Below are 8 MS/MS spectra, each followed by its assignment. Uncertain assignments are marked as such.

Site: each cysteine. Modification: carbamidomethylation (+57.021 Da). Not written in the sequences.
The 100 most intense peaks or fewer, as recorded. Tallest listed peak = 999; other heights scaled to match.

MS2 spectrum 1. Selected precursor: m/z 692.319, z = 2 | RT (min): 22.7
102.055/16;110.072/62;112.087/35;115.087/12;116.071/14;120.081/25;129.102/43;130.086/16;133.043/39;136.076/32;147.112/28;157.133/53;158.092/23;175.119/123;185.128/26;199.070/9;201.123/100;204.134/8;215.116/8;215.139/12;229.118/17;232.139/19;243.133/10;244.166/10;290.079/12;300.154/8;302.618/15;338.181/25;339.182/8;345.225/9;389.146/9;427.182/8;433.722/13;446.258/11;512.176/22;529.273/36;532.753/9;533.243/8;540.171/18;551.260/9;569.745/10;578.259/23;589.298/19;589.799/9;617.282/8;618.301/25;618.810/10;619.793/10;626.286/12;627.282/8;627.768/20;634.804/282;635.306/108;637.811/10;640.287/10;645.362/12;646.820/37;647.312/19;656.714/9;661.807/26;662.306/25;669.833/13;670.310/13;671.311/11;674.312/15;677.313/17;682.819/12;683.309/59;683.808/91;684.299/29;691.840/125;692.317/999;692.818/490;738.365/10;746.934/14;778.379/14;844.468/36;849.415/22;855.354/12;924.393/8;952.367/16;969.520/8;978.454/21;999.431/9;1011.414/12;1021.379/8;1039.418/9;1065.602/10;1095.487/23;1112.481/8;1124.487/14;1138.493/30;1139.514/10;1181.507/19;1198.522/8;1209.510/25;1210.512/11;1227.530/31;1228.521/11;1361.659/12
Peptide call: DICEAQVNSLGR with a sodium ion in place of a proton (+21.982 Da) (unlocalised)
Certainty: probable
Annotation:
* 112.087 = imm. R-NH3
* 133.043 = imm. C(cam)
* 158.092 = y1-NH3
* 175.119 = y1
* 201.123 = a2
* 215.116 = y2-NH3
* 229.118 = b2
* 232.139 = y2
* 345.225 = y3
* 389.146 = b3
* 512.176 = a4
* 529.273 = y5-NH3
* 540.171 = b4
* 569.745 = y10-NH3^2+
* 578.259 = y10^2+
* 626.286 = y11-NH3^2+
* 634.804 = y11^2+
* 635.306 = y11^2+ M+1
* 645.362 = y6
* 683.309 = p-H2O^2+
* 683.808 = p-NH3^2+
* 692.317 = p^2+
* 692.818 = p^2+ M+1
* 844.468 = y8
* 952.367 = b8
* 978.454 = y9-NH3
* 1011.414 = a9
* 1021.379 = b9-H2O
* 1039.418 = b9
* 1138.493 = y10-NH3
* 1209.510 = b11
* 1210.512 = b11 M+1

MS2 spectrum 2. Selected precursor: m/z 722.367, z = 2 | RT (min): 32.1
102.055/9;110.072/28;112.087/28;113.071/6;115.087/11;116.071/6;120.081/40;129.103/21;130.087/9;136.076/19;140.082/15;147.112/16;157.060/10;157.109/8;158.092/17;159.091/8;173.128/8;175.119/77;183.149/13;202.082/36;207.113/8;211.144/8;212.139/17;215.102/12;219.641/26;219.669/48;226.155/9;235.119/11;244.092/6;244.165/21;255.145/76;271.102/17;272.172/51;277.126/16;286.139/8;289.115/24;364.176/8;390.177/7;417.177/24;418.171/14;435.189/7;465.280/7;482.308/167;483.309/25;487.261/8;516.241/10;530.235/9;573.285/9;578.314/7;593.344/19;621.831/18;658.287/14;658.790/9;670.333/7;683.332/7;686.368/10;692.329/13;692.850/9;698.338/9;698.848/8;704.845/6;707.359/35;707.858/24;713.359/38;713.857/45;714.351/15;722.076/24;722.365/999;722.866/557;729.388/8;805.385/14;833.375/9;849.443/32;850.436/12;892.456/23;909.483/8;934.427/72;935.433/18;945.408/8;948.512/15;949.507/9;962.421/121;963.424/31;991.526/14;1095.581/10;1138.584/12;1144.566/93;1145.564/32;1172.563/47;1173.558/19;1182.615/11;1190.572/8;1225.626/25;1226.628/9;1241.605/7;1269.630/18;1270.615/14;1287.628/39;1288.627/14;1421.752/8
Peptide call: SNSFVYLEPLPR + a sodium ion in place of a proton (+21.982 Da) (site open)
Certainty: probable
Annotation:
* 112.087 = imm. R-NH3
* 120.081 = imm. F
* 136.076 = imm. Y
* 157.109 = y1-H2O
* 158.092 = y1-NH3
* 175.119 = y1
* 183.149 = internal-PL-CO
* 202.082 = b2
* 211.144 = internal-PL
* 255.145 = y2-NH3
* 271.102 = b3-H2O
* 272.172 = y2
* 289.115 = b3
* 418.171 = b4-H2O
* 465.280 = y4-NH3
* 482.308 = y4
* 483.309 = y4 M+1
* 578.314 = y9^2+
* 621.831 = y10^2+
* 670.333 = y11-NH3^2+
* 713.359 = p-H2O^2+
* 713.857 = p-NH3^2+
* 722.365 = p^2+
* 722.866 = p^2+ M+1
* 729.388 = y6-NH3
* 892.456 = y7-NH3
* 909.483 = y7
* 934.427 = a8
* 935.433 = a8 M+1
* 962.421 = b8
* 963.424 = b8 M+1
* 991.526 = y8-NH3
* 1138.584 = y9-NH3
* 1144.566 = a10
* 1145.564 = a10 M+1
* 1172.563 = b10
* 1173.558 = b10 M+1
* 1225.626 = y10-NH3
* 1226.628 = y10-NH3 M+1

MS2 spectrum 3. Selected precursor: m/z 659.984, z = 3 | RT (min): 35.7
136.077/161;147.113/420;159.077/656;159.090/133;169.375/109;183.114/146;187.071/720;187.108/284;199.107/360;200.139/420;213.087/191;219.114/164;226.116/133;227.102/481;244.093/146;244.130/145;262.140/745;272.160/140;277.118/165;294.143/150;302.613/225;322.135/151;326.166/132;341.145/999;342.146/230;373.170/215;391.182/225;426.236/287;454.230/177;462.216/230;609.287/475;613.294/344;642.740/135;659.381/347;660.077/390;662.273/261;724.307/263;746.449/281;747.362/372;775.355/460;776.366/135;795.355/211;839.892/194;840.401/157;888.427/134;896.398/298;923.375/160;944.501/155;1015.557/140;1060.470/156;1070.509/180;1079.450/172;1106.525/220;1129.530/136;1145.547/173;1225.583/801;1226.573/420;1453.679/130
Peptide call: DAIPENLPPLTADFAEDK and a sodium ion in place of a proton (+21.982 Da), position not fixed by the fragments
Certainty: probable
Annotation:
* 147.113 = y1
* 159.077 = a2
* 187.071 = b2
* 219.114 = internal-FA
* 244.130 = y2-H2O
* 262.140 = y2
* 272.160 = a3
* 373.170 = y3-H2O
* 391.182 = y3
* 462.216 = y4
* 609.287 = y5
* 662.273 = b6
* 724.307 = y6
* 747.362 = a7
* 775.355 = b7
* 776.366 = b7 M+1
* 795.355 = y7
* 839.892 = y15^2+
* 840.401 = y15^2+ M+1
* 896.398 = y8
* 1106.525 = y10

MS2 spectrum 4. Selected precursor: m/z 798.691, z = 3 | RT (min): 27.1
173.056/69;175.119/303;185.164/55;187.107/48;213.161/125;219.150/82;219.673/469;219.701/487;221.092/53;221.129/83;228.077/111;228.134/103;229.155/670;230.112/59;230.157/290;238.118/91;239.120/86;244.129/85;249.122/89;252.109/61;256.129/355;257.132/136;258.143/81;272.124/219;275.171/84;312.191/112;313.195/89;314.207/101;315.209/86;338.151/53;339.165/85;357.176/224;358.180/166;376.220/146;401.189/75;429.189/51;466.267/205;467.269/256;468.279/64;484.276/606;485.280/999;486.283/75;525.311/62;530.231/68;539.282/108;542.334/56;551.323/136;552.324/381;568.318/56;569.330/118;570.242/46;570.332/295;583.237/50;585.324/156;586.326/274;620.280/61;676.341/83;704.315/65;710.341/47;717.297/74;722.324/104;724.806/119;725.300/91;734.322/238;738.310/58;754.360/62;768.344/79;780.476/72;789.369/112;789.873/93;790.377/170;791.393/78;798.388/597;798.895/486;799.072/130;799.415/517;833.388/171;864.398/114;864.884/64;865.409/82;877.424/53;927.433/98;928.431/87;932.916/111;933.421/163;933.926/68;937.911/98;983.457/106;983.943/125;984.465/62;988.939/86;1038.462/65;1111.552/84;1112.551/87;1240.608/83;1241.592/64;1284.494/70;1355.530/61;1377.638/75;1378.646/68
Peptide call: YGAHTHGIDICSNIVNMANER plus a sodium ion in place of a proton (+21.982 Da), site not determined
Certainty: possible
Annotation:
* 175.119 = y1
* 221.092 = b2
* 429.189 = b4
* 530.231 = b5
* 620.280 = y5
* 717.297 = y6-NH3
* 724.806 = b13^2+
* 734.322 = y6
* 833.388 = y7
* 864.398 = y15^2+
* 932.916 = y16^2+
* 933.421 = y16^2+ M+1
* 933.926 = y16^2+ M+2
* 983.457 = y17^2+
* 988.939 = b18^2+

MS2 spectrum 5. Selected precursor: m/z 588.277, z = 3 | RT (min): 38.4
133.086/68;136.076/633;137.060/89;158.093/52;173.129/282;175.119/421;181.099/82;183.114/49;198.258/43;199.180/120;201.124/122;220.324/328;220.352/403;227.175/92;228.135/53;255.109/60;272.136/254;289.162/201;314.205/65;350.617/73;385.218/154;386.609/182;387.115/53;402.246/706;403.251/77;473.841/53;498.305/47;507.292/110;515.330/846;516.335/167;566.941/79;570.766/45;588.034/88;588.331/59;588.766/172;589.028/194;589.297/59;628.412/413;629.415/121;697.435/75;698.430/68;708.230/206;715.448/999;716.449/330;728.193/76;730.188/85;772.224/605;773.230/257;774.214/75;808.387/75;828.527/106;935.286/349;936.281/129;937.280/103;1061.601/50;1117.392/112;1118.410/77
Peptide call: M(ox)PCTEDYLSLILNR with a sodium ion in place of a proton (+21.982 Da); the site is not settled
Certainty: probable
Annotation:
* 136.076 = imm. Y
* 158.093 = y1-NH3
* 173.129 = internal-LS-CO
* 175.119 = y1
* 181.099 = b2-CH4SO
* 183.114 = internal-LS-H2O
* 199.180 = internal-LI-CO
* 201.124 = internal-LS
* 227.175 = internal-LI
* 228.135 = internal-LN
* 272.136 = y2-NH3
* 289.162 = y2
* 314.205 = internal-LSL
* 385.218 = y3-NH3
* 402.246 = y3
* 403.251 = y3 M+1
* 498.305 = y4-NH3
* 515.330 = y4
* 516.335 = y4 M+1
* 566.941 = p-CH4SO^3+
* 628.412 = y5
* 629.415 = y5 M+1
* 697.435 = y6-H2O
* 708.230 = b6-CH4SO
* 715.448 = y6
* 716.449 = y6 M+1
* 772.224 = b6
* 773.230 = b6 M+1
* 808.387 = y13^2+
* 828.527 = y7
* 935.286 = b7
* 936.281 = b7 M+1
* 937.280 = b7 M+2
* 1117.392 = b9-H2O

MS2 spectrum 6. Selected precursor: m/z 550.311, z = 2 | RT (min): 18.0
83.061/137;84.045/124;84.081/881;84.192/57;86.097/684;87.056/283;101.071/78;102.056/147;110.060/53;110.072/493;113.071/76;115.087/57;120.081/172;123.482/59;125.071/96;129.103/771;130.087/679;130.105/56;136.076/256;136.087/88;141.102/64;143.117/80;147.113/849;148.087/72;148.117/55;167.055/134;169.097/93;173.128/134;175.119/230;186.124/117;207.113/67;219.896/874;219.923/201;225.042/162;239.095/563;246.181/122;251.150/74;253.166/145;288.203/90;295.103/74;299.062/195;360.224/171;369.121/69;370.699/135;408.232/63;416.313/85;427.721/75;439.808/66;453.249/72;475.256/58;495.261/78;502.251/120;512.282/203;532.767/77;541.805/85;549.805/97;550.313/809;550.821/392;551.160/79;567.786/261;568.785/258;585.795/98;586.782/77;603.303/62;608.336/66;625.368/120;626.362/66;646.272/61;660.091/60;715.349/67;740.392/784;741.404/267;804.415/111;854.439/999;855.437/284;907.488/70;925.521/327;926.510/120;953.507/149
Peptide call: (+26)-LRSEIDNVK
Certainty: likely
Annotation:
* 84.045 = imm. E-H2O
* 84.081 = imm. K-NH3
* 86.097 = imm. L/I
* 87.056 = imm. N
* 102.056 = imm. E
* 129.103 = y1-H2O
* 130.087 = y1-NH3
* 130.105 = y1-H2O M+1
* 147.113 = y1
* 148.117 = y1 M+1
* 246.181 = y2
* 360.224 = y3
* 370.699 = b6^2+
* 427.721 = b7^2+
* 475.256 = y4
* 495.261 = b4-NH3
* 512.282 = b4
* 550.313 = p^2+
* 608.336 = b5-NH3
* 625.368 = b5
* 740.392 = b6
* 804.415 = y7
* 854.439 = b7
* 855.437 = b7 M+1
* 953.507 = b8

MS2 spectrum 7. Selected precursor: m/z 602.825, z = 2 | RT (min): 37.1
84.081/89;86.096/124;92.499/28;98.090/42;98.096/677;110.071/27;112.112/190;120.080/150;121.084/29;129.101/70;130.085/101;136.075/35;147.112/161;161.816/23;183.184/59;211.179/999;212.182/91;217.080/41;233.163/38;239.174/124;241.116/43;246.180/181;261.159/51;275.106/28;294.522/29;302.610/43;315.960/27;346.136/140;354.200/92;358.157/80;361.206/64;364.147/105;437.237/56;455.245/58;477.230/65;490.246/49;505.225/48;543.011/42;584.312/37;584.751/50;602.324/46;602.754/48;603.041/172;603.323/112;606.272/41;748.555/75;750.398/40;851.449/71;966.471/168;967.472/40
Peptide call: (+26)-LVDTFLEDVK
Certainty: probable
Mods: an acetaldehyde adduct on the N-terminus
Annotation:
* 84.081 = imm. K-NH3
* 86.096 = imm. L/I
* 112.112 = a1
* 120.080 = imm. F
* 121.084 = imm. F M+1
* 129.101 = y1-H2O
* 130.085 = y1-NH3
* 147.112 = y1
* 211.179 = a2
* 212.182 = a2 M+1
* 217.080 = internal-DT
* 233.163 = internal-FL-CO
* 239.174 = b2
* 246.180 = y2
* 261.159 = internal-FL
* 346.136 = internal-DTF-H2O
* 354.200 = b3
* 358.157 = internal-LED
* 361.206 = y3
* 364.147 = internal-DTF
* 437.237 = b4-H2O
* 455.245 = b4
* 477.230 = internal-DTFL
* 490.246 = y4
* 505.225 = internal-FLED
* 750.398 = y6
* 851.449 = y7
* 966.471 = y8
* 967.472 = y8 M+1

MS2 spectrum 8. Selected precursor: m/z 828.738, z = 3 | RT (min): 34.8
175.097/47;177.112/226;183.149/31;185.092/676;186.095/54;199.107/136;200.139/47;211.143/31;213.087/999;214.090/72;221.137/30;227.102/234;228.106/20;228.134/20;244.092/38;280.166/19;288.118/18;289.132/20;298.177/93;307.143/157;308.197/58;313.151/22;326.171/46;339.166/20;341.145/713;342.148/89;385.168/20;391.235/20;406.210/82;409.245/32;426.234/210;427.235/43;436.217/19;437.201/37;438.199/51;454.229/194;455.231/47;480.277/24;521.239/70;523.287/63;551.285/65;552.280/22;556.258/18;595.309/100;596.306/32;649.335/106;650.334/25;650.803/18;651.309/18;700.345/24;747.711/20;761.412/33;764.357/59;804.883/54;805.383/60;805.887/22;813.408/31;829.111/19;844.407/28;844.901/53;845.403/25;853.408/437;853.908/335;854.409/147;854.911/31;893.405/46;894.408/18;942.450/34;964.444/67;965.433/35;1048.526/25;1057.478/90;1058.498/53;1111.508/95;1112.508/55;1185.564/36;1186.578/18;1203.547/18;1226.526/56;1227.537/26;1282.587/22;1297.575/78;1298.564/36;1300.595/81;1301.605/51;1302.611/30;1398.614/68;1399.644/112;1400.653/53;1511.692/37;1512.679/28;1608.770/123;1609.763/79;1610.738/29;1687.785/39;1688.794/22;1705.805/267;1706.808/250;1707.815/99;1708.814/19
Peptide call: (+26)-DAIPENLPPLTADFAEDKDVCK
Certainty: probable
Mods: an acetaldehyde adduct on the N-terminus
Annotation:
* 183.149 = internal-IP-CO
* 185.092 = a2
* 186.095 = a2 M+1
* 199.107 = internal-PE-CO
* 200.139 = internal-NL-CO
* 211.143 = internal-IP
* 213.087 = b2
* 214.090 = b2 M+1
* 227.102 = internal-PE
* 228.106 = internal-PE M+1
* 228.134 = internal-NL
* 244.092 = internal-EN
* 288.118 = internal-TAD
* 289.132 = y2-H2O
* 298.177 = a3
* 307.143 = y2
* 308.197 = internal-LPP
* 326.171 = b3
* 341.145 = internal-PEN
* 342.148 = internal-PEN M+1
* 406.210 = y3
* 409.245 = internal-PPLT
* 438.199 = y7-H2O^2+
* 454.229 = internal-IPEN
* 455.231 = internal-IPEN M+1
* 521.239 = y4
* 551.285 = internal-PENLP
* 556.258 = y9^2+
* 595.309 = internal-PPLTAD
* 649.335 = y5
* 650.334 = y5 M+1
* 764.357 = y6
* 804.883 = y14^2+
* 805.383 = y14^2+ M+1
* 805.887 = y14^2+ M+2
* 844.407 = y15-H2O^2+
* 844.901 = y15-NH3^2+
* 845.403 = y15-NH3^2+ M+1
* 853.408 = y15^2+
* 853.908 = y15^2+ M+1
* 854.409 = y15^2+ M+2
* 854.911 = y15^2+ M+3
* 893.405 = y7
* 894.408 = y7 M+1
* 964.444 = y8
* 1111.508 = y9
* 1112.508 = y9 M+1
* 1226.526 = y10
* 1227.537 = y10 M+1
* 1297.575 = y11
* 1398.614 = y12
* 1511.692 = y13
* 1608.770 = y14
* 1609.763 = y14 M+1
* 1687.785 = y15-H2O
* 1688.794 = y15-H2O M+1
* 1705.805 = y15
* 1706.808 = y15 M+1
* 1707.815 = y15 M+2
* 1708.814 = y15 M+3

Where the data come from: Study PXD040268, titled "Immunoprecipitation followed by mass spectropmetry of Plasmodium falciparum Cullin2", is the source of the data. The biological source of the sample is Plasmodium falciparum 3D7. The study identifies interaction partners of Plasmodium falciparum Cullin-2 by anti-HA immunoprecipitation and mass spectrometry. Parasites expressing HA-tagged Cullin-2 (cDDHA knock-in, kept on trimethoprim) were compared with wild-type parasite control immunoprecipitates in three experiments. The sample: material: asexual blood-stage parasites (saponin-isolated); extract: anti-HA immunoprecipitate. The protein sample was treated with trypsin for digestion. Fragmentation by HCD; spectra measured on Q Exactive HF.